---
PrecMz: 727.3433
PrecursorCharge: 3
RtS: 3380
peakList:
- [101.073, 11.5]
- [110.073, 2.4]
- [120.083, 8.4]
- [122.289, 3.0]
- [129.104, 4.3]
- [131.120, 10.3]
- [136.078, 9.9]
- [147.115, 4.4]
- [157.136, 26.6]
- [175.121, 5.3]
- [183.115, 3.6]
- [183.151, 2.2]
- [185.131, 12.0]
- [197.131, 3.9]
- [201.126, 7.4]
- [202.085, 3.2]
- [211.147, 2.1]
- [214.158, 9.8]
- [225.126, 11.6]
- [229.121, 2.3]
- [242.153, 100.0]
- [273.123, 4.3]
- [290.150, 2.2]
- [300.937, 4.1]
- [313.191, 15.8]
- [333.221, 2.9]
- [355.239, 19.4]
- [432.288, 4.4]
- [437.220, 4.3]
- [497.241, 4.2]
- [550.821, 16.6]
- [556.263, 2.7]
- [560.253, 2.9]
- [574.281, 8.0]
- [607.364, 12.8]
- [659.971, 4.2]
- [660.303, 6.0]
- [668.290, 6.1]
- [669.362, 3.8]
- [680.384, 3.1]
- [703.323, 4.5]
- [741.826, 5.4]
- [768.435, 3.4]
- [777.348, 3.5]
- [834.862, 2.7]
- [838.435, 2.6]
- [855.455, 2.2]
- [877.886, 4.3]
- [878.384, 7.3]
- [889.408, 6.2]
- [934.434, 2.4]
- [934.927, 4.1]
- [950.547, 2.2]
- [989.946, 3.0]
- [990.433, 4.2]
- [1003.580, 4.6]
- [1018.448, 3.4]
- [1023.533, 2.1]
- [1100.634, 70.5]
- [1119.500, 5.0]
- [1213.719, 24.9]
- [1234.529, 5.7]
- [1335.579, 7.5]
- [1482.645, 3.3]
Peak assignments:
175.121	y1 +R
290.150	y2 +D
437.220	y3 +F
574.281	y4 +H
703.323	y5 +E
889.408	y6 +W
1018.448	y7 +E
1119.500	y8 +T
560.253	y8^2
1234.529	y9 +D
1335.579	y10 +T
668.290	y10^2
1482.645	y11 +F
741.826	y11^2
777.348	y12^2 +A
877.886	y14^2 +SN
934.434	y15^2 +L
185.131	b2 +AI
313.191	b3 +Q
273.123	y2-NH3
989.946	y16-NH3^2
680.384	b7-H2O
157.136	a2
101.073	Q immonium
110.073	H immonium
120.083	F immonium
878.384	y14^2 M+1
Peptide call: AIQLSNAFTDTEWEHFDR (0.90)
Modified residues: none
Elemental formula: C97H138N26O32
Theoretical neutral mass: 2178.9970 Da
Mass error: +5.1 ppm
Share of listed intensity explained: 31%
Bond coverage: 15 of 17
Protein match: 2,3-bisphosphoglycerate-independent phosphoglycerate mutase (gpmI, A0AAW9K1F3)
Residues: 264-281
Taxon: Carnobacterium maltaromaticum
Residues whose order the peaks leave open: A1-I2, S5-N6
Probable co-eluting peptide: IQLPSEELIVSVK (2+, m/z 727.94): y1 147.115, b2 242.153, y3 333.221, b3 355.239, y4 432.288, y9 1003.580, y10 1100.634, y11 1213.719

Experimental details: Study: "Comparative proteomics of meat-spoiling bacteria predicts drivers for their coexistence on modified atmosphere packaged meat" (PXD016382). The digesting enzyme was trypsin. Note that the data were acquired on Q Exactive HF-X with HCD fragmentation.